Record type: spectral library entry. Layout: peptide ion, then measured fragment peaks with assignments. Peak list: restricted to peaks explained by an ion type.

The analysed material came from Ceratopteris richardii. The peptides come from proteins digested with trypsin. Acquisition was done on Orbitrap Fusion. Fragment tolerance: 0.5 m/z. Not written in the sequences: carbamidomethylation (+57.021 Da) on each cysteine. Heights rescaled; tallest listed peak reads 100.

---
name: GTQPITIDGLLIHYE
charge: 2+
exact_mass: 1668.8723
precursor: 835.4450
mzs: [448.28, 561.31, 674.34, 692.62, 711.45, 756.36, 808.34, 844.55, 845.58, 959.47, 978.64, 996.50, 1072.50, 1109.72, 1173.74, 1205.63, 1222.66, 1223.65, 1383.72]
intensities: [27, 12, 43, 83, 23, 23, 14, 22, 13, 46, 16, 20, 24, 15, 43, 12, 23, 13, 100]
ann: ["y3", "y4", "y5", "y12++", "b7", "y13++", "b8-H2O", "y7", "y7 M+1", "y8", "b10-H2O", "b10", "y9", "b11", "y10", "b12-NH3", "b12", "b12 M+1", "y12"]
Certainty: 0.99